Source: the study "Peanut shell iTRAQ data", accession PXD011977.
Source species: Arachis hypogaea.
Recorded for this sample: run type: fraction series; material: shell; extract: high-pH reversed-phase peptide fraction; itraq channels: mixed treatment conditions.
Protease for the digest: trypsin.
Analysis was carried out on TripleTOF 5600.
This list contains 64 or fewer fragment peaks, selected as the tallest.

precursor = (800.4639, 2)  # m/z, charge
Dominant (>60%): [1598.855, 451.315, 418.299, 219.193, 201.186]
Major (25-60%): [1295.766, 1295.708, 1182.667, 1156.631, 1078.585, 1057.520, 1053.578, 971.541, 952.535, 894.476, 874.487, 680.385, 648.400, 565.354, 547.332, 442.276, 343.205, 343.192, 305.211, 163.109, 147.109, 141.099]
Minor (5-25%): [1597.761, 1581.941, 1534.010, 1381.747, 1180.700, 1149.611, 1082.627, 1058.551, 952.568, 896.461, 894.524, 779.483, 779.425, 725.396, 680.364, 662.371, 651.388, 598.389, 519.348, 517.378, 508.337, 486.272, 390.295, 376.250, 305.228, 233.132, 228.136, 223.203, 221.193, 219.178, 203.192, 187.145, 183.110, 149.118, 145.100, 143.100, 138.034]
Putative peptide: (itraq8)-IETPEQFK(itraq8) (0.98)
Elemental formula: C59[13C]14H118N16[15N]2O21; Monoisotopic mass: 1598.9129 Da; Observed mass: 1598.913 Da; Order not fixed by the main ion series: P4-E5
Assignments: 418.299 b1 | 451.315 y1 | 952.535 y5 | 648.400 b3 | 305.211 whole tag | 547.332 b2 | 1053.578 y6 | 874.487 b5 | 1149.611 b7 | 598.389 y2 | 519.348 a2 | 390.295 a1